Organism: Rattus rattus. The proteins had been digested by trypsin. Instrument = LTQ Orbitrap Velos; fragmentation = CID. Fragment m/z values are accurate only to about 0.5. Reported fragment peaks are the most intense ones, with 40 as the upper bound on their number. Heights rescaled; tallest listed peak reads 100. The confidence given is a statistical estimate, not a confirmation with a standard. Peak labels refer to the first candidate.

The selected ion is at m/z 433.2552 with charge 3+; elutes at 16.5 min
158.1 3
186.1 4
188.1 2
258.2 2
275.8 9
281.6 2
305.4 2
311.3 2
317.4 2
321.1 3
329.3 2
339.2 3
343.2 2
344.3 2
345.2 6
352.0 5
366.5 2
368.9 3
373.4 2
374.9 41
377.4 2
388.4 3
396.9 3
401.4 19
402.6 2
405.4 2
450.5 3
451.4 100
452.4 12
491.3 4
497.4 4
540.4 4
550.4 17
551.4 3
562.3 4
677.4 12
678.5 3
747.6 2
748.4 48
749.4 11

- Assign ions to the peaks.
  451.4 y1 +K[iTRAQ8plex]
550.4 y2 +V
275.8 y2^2+
311.3 y3^2+ +A
368.9 y4^2+ +D
491.3 b2 +[iTRAQ8plex]-DA
562.3 b3 +A
677.4 b4 +D
339.2 b4^2+
748.4 b5 +A
374.9 b5^2+
452.4 y1 isotope
551.4 y2 isotope
678.5 b4 isotope
749.4 b5 isotope

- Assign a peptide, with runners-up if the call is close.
  [iTRAQ8plex]-DAADAVK[iTRAQ8plex]
P(correct): 99%

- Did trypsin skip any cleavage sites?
  No missed cleavages.